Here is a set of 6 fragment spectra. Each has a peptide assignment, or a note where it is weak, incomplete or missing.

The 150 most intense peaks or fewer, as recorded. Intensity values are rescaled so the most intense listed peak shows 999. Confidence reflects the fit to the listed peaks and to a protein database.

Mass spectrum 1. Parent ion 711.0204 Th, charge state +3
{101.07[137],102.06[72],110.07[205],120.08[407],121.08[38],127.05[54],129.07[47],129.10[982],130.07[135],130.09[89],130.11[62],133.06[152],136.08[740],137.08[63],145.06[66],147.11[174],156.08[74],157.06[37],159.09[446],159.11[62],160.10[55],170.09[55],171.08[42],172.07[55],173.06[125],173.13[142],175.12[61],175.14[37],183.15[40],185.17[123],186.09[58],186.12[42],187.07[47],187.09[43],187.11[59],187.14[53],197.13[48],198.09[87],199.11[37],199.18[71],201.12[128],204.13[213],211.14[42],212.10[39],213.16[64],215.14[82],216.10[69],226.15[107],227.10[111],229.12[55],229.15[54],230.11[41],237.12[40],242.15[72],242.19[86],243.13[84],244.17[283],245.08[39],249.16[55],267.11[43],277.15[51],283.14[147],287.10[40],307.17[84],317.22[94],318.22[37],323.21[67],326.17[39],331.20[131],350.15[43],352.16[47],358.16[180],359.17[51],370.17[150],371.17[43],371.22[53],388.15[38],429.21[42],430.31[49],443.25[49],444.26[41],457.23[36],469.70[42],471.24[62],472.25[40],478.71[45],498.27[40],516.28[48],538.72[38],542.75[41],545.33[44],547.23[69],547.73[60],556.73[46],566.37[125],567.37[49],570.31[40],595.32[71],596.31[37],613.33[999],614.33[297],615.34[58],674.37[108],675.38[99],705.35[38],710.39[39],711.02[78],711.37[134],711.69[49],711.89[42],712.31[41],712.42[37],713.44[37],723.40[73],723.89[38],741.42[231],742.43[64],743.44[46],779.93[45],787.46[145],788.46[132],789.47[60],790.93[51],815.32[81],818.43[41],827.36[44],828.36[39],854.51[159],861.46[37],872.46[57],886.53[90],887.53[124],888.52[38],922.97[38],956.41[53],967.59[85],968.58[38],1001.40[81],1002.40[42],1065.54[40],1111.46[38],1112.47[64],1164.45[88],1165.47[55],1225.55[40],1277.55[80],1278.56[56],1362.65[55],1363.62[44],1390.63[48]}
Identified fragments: y1-H2O (129.10) | immonium F (120.08) | b2 (244.17) | y1 (147.11) | a4 (370.17) | b3-H2O (283.14) | b2-NH3 (227.10) | b2-H2O (226.15) | b8 (886.53) | y17²⁺ or y9 (1001.40)
Assignment: ENGPKC[+57.0215]SLY[+79.9663]VNIVPGFKK as its M+1 isotope [low, 50%]; ENGPKC[+57.0215]S[+79.9663]LYVN[+0.9840]IVPGFKK [very low, 30%]; ENGPKC[+57.0215]S[+79.9663]LYVNIVPGFKK as its M+1 isotope [very low, 5%]

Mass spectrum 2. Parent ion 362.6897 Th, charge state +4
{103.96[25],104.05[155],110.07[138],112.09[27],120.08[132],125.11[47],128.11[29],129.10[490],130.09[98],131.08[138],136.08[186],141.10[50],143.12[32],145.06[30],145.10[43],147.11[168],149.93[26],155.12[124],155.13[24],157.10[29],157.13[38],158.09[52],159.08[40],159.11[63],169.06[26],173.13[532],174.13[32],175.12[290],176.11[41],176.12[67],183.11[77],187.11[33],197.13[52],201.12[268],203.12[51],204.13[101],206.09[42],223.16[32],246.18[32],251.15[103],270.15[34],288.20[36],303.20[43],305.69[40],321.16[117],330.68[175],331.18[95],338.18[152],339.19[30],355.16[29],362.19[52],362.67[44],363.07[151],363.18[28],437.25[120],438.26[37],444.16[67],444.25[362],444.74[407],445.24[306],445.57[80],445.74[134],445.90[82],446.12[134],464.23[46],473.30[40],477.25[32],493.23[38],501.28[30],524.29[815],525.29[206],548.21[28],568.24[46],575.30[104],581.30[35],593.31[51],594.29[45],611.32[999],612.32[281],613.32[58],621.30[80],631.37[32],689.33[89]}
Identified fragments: none
Assignment: no confident match

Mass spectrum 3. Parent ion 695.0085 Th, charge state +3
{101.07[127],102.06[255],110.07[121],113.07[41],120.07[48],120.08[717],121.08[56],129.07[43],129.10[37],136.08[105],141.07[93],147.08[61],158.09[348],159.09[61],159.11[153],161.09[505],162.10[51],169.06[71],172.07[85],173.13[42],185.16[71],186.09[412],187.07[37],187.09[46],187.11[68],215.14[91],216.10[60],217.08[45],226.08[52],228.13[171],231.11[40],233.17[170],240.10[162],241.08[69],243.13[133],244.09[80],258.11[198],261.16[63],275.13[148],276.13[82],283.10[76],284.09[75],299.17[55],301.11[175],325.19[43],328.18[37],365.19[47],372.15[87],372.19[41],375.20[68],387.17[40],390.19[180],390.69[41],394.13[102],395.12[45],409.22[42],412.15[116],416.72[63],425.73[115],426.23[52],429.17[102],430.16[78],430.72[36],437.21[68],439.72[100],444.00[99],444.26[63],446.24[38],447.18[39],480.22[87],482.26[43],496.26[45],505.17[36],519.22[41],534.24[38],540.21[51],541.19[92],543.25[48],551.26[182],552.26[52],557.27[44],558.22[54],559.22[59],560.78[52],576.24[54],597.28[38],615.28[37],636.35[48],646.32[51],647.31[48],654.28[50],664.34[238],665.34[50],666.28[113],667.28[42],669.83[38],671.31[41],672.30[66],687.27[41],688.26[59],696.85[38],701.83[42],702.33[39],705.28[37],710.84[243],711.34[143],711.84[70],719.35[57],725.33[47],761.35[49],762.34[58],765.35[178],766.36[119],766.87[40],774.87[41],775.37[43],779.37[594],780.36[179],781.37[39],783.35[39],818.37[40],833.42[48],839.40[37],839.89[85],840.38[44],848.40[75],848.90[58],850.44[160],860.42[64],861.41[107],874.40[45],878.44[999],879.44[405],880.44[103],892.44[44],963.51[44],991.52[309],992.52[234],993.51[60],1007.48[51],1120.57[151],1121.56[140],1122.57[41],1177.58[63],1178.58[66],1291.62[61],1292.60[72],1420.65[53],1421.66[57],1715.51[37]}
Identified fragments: none
Assignment: not identified

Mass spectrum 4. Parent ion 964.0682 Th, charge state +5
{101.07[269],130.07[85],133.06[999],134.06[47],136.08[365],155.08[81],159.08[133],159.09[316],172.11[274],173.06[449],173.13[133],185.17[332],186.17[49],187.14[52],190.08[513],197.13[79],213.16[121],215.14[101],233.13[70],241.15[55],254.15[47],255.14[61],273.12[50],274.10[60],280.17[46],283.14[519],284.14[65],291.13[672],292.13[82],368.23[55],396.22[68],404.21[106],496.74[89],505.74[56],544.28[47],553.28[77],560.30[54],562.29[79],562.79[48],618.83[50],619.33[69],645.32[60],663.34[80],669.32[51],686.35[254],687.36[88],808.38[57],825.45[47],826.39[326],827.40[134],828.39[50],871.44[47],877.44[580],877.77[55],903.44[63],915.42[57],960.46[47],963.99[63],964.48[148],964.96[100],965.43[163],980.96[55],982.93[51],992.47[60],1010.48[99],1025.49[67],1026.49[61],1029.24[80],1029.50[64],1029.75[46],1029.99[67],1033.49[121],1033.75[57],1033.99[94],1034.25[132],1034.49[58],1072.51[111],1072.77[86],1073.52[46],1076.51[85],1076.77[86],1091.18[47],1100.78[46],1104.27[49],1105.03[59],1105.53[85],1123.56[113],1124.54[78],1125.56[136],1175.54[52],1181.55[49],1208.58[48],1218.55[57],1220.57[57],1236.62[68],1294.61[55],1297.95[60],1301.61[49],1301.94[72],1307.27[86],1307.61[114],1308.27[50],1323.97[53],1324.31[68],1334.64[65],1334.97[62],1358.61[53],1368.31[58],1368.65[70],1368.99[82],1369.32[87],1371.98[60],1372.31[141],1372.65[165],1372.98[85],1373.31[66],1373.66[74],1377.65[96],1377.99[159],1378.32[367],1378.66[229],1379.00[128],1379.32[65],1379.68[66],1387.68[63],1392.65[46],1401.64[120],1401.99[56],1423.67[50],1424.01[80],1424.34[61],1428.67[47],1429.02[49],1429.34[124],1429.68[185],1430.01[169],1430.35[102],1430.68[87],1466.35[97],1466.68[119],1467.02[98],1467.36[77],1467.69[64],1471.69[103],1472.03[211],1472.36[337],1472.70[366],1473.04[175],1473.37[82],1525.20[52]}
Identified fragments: none
Assignment: unidentified

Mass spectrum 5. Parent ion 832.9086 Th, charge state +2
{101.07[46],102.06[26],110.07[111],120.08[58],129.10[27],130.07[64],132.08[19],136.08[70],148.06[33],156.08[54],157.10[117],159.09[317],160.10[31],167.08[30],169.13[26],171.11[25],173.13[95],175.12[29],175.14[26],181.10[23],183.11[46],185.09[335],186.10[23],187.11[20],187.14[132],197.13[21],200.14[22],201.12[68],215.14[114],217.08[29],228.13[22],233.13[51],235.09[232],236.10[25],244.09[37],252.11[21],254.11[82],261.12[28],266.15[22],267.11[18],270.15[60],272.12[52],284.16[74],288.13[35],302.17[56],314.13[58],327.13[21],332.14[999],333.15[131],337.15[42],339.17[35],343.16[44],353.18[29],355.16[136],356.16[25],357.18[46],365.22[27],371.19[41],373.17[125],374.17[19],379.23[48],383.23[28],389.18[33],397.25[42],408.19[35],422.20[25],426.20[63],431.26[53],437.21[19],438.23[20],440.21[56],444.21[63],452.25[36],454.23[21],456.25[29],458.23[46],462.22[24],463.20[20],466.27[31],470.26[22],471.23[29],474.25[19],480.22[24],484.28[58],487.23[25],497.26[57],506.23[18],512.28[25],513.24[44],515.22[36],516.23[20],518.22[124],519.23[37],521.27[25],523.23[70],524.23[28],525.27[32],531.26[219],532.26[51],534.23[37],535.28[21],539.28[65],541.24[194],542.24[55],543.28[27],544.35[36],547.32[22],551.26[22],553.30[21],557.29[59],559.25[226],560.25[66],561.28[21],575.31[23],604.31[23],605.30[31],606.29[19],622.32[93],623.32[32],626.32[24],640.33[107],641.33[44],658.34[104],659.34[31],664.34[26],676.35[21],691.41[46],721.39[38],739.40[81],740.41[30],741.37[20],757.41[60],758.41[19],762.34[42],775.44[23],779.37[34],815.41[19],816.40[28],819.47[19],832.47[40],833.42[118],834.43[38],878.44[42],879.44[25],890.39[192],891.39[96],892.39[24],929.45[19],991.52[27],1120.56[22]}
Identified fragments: none
Assignment: no reliable match

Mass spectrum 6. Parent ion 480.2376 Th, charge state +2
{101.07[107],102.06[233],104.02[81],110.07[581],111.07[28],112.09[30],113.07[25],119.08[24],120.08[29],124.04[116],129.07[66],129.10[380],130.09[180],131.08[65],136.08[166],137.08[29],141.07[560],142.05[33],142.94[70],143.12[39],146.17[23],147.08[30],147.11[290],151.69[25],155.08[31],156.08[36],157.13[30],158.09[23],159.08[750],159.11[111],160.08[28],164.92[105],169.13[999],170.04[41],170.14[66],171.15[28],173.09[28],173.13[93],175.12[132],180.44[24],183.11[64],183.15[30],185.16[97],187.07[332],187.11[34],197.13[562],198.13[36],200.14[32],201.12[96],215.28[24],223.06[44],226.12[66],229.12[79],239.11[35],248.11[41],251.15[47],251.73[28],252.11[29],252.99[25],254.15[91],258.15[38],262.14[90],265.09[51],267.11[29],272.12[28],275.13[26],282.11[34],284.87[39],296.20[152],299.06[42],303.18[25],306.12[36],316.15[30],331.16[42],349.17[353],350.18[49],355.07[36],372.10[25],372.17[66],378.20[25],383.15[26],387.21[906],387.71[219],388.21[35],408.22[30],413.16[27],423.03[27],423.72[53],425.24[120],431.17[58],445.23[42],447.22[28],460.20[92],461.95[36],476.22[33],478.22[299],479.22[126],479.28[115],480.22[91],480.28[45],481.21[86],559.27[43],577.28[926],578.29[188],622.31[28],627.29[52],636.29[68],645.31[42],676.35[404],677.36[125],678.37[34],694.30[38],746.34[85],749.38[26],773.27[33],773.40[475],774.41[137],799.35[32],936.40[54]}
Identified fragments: none
Assignment: unidentified

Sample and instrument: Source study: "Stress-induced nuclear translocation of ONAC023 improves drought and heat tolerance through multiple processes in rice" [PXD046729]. Organism: Oryza sativa. The study asks how the rice NAC transcription factor ONAC023 is moved into the nucleus under drought and heat stress. Anti-FLAG immunoprecipitation followed by mass spectrometry was done on seedlings of a line overexpressing FLAG-tagged ONAC023 and on wild-type seedlings, after drought or heat stress, in two repeats, to find interacting proteins. Seedlings crosslinked with EGS and formaldehyde, proteins extracted and immunoprecipitated with anti-FLAG magnetic beads, eluted, briefly run on SDS-PAGE, in-gel trypsin digestion; LC-MS/MS on Orbitrap Velos Pro. Recorded on LTQ Orbitrap Velos. Fragments were measured at unit resolution, so match them within 0.5 m/z.